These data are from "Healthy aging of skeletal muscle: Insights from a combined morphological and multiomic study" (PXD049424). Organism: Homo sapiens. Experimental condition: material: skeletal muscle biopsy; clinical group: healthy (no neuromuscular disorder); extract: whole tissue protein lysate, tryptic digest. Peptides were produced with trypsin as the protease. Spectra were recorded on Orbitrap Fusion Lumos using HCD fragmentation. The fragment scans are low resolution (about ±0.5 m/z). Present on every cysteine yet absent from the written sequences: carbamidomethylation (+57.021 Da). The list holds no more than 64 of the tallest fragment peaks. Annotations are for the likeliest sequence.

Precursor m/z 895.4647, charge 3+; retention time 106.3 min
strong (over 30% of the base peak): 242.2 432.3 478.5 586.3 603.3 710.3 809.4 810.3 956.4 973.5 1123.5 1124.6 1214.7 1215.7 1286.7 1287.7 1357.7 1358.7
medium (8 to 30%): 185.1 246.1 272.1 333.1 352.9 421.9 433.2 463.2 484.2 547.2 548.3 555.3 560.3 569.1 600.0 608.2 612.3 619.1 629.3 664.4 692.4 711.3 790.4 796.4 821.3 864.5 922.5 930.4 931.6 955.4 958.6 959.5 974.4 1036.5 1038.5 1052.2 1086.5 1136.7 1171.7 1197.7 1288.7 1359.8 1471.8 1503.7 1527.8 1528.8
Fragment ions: 246.1 is y2 | 432.3 is y3 | 547.2 is y4 | 710.3 is y5 | 809.4 is y6 | 922.5 is y7 | 1036.5 is y8 | 1123.5 is y9 | 1286.7 is y10 | 1357.7 is y11 | 1527.8 is y13 | 333.1 is b3 | 603.3 is b5 | 973.5 is b9 | 1086.5 is b10 | 1214.7 is b12 | 608.2 is b12^2+ | 664.4 is b13^2+ | 692.4 is y5-H2O | 586.3 is b5-NH3 | 955.4 is b9-H2O | 711.3 is y5 13C | 810.3 is y6 13C | 974.4 is b9 13C | 1124.6 is y9 13C | 1215.7 is b12 13C | 1287.7 is y10 13C | 1358.7 is y11 13C | 1528.8 is y13 13C
Shortlist: {"FANR(cit)LPDSALAGLAYSNLVYDWVK": "low", "FAN(deam)RLPDSALAGLAYSNLVYDWVK": "very low"}
The doubt is over which residue is modified.
Source protein: Protein-cysteine N-palmitoyltransferase HHAT-like protein (HHATL, Q9HCP6); Organism: Homo sapiens